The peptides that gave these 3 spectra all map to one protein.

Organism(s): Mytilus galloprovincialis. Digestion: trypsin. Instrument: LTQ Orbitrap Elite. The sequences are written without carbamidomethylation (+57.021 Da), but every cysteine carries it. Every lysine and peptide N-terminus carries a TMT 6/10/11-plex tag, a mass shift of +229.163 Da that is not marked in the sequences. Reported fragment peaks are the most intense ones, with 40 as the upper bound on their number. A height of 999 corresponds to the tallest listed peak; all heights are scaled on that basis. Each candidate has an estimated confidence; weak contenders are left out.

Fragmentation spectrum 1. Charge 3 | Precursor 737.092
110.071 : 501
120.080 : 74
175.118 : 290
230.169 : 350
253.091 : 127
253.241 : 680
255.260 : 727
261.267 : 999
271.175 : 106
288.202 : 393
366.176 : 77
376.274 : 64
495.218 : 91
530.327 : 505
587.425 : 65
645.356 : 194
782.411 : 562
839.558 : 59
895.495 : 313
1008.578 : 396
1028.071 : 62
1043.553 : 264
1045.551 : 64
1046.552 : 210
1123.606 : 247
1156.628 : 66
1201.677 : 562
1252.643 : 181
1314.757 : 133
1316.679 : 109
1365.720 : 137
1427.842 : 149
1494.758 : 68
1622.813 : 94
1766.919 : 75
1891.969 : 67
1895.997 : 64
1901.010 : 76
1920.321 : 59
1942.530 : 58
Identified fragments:
782.41 y(6)
1201.68 b(6)
530.33 y(4)
110.07 immonium H
1008.58 y(8)
288.20 y(2)
230.17 cleaved tag
895.50 y(7)
175.12 y(1)
1123.61 y(9)
645.36 y(5)
1252.64 y(10)
1427.84 b(8)
1365.72 y(11)
1314.76 b(7)
253.09 int. HD
271.18 y(2)-NH3
495.22 int. HDLE
366.18 int. LHD
587.43 b(1)
Candidate: KQELEDILHDLELR
Probability correct: 0.99

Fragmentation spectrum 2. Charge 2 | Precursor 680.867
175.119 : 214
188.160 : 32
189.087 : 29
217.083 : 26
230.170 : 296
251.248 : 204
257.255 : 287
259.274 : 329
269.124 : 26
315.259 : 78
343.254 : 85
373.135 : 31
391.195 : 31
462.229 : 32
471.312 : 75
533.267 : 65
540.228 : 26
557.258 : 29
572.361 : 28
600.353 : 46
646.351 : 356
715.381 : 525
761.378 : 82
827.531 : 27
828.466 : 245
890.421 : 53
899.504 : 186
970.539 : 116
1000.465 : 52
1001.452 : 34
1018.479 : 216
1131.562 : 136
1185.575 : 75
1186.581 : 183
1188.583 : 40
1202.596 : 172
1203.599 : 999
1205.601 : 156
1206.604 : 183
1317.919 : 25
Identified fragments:
715.38 b(4)
646.35 y(6)
230.17 cleaved tag
828.47 b(5)
1018.48 y(9)
175.12 y(1)
899.50 b(6)
970.54 b(7)
343.25 b(1)
761.38 y(7)
315.26 a(1)
471.31 b(2)
533.27 y(5)
890.42 y(8)
1000.47 y(9)-H2O
600.35 b(3)
1001.45 y(9)-NH3
462.23 y(4)
373.14 int. QED
391.20 y(3)
189.09 int. SE-CO
572.36 a(3)
217.08 int. SE
Candidate: LQEDLAASER
Probability correct: 0.99

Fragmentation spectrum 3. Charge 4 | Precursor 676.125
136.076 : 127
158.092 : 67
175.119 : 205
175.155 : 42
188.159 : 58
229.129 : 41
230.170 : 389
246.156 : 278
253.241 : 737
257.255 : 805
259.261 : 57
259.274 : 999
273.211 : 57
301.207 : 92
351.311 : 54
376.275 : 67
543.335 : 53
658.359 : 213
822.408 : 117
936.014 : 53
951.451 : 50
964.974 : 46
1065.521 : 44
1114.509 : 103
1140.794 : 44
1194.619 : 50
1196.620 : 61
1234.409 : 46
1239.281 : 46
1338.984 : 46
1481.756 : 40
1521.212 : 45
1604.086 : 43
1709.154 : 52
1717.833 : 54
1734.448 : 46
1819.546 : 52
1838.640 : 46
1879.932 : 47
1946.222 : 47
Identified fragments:
230.17 cleaved tag
246.16 y(2)
658.36 b(4)
175.12 y(1)
136.08 immonium Y
822.41 y(7)
1114.51 y(9)
301.21 b(1)
158.09 y(1)-NH3
273.21 a(1)
543.34 b(3)
951.45 y(8)
229.13 y(2)-NH3
Candidate: ALEDSQKKYEGNLYEAR
Probability correct: 0.99

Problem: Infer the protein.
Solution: Myosin heavy chain (MGAL_10B062845, A0A8B6EPW8).

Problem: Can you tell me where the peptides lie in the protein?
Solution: KQELEDILHDLELR (442-455), ALEDSQKKYEGNLYEAR (707-723), LQEDLAASER (1217-1226).

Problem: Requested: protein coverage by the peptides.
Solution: Covered residues: 41/1489 (3%).